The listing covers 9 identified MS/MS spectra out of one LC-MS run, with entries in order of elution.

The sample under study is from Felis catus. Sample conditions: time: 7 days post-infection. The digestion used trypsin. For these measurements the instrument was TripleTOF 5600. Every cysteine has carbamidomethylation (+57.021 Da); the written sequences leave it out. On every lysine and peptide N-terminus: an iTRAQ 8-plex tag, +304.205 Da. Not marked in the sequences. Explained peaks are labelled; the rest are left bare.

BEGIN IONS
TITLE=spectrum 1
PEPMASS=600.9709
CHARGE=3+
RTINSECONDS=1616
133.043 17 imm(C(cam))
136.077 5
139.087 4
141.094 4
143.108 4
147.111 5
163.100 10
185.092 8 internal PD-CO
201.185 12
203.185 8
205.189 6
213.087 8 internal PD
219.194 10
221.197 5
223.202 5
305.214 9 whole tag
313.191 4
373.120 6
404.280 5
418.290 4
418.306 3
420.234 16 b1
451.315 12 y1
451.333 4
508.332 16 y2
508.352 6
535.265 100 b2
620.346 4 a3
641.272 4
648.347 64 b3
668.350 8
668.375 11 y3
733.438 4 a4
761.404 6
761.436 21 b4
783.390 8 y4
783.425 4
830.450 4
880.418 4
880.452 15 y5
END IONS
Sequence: DDILCPDCGK
Conf.: 99%
Molecular formula: C61[13C]14H125N19[15N]2O25S2; Bond coverage: 9 of 9; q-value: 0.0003

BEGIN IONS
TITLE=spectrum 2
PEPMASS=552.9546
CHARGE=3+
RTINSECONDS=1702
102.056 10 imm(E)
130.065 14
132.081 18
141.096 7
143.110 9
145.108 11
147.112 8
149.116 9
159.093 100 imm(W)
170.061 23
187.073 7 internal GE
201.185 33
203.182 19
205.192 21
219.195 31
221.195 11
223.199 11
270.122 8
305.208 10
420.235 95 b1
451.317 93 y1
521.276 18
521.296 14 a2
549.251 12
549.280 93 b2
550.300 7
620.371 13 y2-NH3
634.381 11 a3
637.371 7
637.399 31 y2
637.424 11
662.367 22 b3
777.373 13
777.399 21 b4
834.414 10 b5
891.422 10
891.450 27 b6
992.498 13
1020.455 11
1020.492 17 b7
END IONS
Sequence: DELDGGEWK
Conf.: 99%
Molecular formula: C59[13C]14H113N17[15N]2O24; Bond coverage: 8 of 8; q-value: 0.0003

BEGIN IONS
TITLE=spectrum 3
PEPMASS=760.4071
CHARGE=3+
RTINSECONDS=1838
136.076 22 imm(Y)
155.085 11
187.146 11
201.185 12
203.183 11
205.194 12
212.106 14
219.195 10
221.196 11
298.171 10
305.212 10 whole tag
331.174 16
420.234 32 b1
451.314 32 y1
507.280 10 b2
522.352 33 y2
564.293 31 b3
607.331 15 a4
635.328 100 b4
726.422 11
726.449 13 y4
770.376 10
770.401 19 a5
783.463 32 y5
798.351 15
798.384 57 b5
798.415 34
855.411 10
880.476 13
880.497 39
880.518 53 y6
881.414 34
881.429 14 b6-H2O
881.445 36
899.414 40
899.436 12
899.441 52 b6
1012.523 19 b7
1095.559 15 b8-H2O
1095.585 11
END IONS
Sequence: DSGAYTLTATNPGGFAK
Conf.: 99%
Molecular formula: C87[13C]14H159N25[15N]2O32; Bond coverage: 12 of 16; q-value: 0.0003

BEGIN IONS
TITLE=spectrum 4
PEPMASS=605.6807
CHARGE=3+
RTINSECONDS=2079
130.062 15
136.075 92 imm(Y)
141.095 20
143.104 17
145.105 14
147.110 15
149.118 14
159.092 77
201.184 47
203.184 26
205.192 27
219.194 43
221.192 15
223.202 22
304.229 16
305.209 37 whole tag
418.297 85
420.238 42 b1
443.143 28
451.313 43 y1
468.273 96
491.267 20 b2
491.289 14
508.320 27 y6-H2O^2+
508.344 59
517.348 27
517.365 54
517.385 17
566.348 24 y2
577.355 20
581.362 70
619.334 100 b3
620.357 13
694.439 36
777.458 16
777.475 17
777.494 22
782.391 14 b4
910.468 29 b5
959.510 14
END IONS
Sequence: DAQYQLLLDK
Conf.: 99%
Molecular formula: C68[13C]14H135N19[15N]2O24; Bond coverage: 7 of 9; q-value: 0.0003

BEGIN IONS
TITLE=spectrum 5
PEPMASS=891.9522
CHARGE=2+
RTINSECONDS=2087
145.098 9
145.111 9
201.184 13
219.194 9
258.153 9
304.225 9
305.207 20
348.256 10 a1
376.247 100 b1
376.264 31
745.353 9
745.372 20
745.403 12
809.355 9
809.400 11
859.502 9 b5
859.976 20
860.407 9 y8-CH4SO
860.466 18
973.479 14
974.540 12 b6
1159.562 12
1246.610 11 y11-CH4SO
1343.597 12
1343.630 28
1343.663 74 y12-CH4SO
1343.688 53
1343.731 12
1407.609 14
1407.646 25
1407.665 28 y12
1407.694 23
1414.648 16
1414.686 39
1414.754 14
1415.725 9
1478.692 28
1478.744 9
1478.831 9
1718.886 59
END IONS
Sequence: APSWIDTGLSEM[Oxidation]R
Conf.: 90%
Molecular formula: C70[13C]7H123N20[15N]O25S; Bond coverage: 3 of 12; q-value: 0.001

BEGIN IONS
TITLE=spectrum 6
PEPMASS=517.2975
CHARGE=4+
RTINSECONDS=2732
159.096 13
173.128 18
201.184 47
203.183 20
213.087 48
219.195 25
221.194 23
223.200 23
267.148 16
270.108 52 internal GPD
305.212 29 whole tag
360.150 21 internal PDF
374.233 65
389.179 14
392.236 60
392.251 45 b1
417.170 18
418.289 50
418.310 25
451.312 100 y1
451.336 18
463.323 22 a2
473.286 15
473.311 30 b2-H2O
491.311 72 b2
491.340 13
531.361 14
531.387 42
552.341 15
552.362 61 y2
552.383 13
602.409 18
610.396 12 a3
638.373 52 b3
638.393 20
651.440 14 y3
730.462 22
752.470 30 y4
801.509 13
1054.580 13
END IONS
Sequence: SVFFGPDFITVTK
Conf.: 99%
Molecular formula: C85[13C]14H152N20[15N]2O25; Bond coverage: 7 of 12; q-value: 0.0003

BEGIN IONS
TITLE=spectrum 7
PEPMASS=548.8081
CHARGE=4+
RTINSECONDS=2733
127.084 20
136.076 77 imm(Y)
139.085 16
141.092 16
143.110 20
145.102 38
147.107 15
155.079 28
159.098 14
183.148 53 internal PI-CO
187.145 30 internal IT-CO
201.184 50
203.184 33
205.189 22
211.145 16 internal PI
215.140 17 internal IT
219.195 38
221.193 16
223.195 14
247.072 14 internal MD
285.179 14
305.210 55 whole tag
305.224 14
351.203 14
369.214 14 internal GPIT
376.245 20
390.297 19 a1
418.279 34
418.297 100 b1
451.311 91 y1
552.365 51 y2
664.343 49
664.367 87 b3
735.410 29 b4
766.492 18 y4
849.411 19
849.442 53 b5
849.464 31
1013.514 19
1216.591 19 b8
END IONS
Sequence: IMDANYFGPITLTK
Conf.: 99%
Molecular formula: C87[13C]14H162N22[15N]2O27S; Bond coverage: 8 of 13; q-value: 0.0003

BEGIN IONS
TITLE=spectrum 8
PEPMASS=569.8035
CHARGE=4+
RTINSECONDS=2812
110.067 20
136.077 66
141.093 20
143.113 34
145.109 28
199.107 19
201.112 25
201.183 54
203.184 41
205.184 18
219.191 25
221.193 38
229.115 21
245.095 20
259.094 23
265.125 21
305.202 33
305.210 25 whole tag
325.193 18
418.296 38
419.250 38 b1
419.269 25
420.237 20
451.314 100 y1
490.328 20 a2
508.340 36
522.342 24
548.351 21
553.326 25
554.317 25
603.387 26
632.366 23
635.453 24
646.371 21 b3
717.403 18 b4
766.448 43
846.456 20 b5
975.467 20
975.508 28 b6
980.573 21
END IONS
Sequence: NVQAEEMVEFSSGLK
Conf.: 90%
Molecular formula: C85[13C]14H162N24[15N]2O32S; Bond coverage: 6 of 14; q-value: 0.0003

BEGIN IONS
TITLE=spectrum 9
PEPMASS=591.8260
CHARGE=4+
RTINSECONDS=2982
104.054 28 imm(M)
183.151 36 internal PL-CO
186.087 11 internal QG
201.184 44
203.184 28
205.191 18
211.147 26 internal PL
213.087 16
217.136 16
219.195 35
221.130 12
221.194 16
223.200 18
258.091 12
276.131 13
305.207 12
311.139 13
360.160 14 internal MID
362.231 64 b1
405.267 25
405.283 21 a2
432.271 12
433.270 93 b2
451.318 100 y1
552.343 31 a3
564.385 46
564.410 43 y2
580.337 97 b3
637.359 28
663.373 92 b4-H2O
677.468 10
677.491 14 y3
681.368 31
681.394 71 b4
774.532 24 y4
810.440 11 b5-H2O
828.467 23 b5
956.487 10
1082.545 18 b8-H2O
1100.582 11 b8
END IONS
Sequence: GAFTFQGSMIDMPLLK
Conf.: 99%
Molecular formula: C94[13C]14H174N24[15N]2O28S2; Bond coverage: 10 of 15; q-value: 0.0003